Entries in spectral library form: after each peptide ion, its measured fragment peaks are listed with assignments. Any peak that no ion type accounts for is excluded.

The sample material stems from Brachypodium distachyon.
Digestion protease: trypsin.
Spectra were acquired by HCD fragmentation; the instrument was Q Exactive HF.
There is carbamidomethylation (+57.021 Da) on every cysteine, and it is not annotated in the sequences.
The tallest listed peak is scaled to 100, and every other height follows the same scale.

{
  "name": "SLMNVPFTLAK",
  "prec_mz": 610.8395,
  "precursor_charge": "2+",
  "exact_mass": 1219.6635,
  "peak_list": [[120.081, 34, "imm. F"], [129.102, 22, "y1-H2O"], [147.113, 12, "y1"], [173.129, 100, "a2"], [201.123, 48, "b2"], [218.150, 9, "y2"], [328.167, 7, "PFT-H2O internal"], [331.234, 7, "y3"], [346.177, 12, "PFT internal"], [432.280, 9, "y4"], [446.206, 7, "b4"], [530.295, 8, "PFTLA internal"], [676.403, 71, "y6"], [775.469, 10, "y7"], [889.511, 18, "y8"], [1020.561, 15, "y9"]]
}
Certainty: 0.99

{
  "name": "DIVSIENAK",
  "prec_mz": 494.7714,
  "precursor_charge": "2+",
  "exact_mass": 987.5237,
  "peak_list": [[129.102, 37, "y1-H2O"], [130.087, 16, "y1-NH3"], [147.113, 18, "y1"], [187.109, 7, "VS internal"], [201.123, 100, "a2"], [229.118, 31, "b2"], [332.195, 10, "y3"], [461.235, 10, "y4"], [574.320, 7, "y5"], [661.350, 27, "y6"], [760.420, 22, "y7"]]
}
Certainty: 0.99

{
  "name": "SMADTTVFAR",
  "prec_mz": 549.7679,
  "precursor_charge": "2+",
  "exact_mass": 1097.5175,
  "peak_list": [[120.081, 9, "imm. F"], [158.092, 5, "y1-NH3"], [173.129, 3, "TV-CO internal"], [175.090, 3, "MA-CO internal"], [175.119, 26, "y1"], [187.072, 3, "AD internal"], [191.085, 100, "a2"], [201.124, 3, "TV internal"], [203.084, 3, "MA internal"], [219.080, 53, "b2"], [246.157, 5, "y2"], [288.120, 3, "ADT internal"], [290.116, 7, "b3"], [376.197, 4, "y3-NH3"], [393.225, 13, "y3"], [492.293, 11, "y4"], [593.341, 17, "y5"], [694.388, 31, "y6"], [791.407, 3, "y7-H2O"], [809.415, 30, "y7"], [862.446, 7, "y8-H2O"], [880.452, 68, "y8"]]
}
Certainty: 0.99

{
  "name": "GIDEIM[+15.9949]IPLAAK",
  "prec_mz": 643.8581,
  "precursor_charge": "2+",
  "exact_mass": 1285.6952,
  "peak_list": [[129.102, 45, "y1-H2O"], [130.086, 12, "y1-NH3"], [143.118, 100, "a2"], [147.113, 19, "y1"], [171.113, 37, "b2"], [183.149, 8, "IP-CO internal"], [211.144, 7, "IP internal"], [217.082, 11, "DE-CO internal"], [218.150, 17, "y2"], [245.077, 42, "DE internal"], [261.128, 10, "IM[+15.9949] internal"], [282.181, 12, "PLA internal"], [286.140, 29, "b3"], [289.186, 18, "y3"], [353.218, 10, "PLAA internal"], [358.162, 9, "IDE internal"], [387.187, 6, "a4"], [415.182, 18, "b4"], [499.324, 80, "y5"], [505.197, 10, "DEIM[+15.9949] internal"], [612.410, 21, "y6"], [695.444, 16, "y7-CH4SO"], [759.442, 37, "y7"], [808.531, 9, "y8-CH4SO"], [872.530, 17, "y8"], [1052.599, 8, "y10-CH4SO"], [1116.599, 14, "y10"]]
}
Certainty: 0.99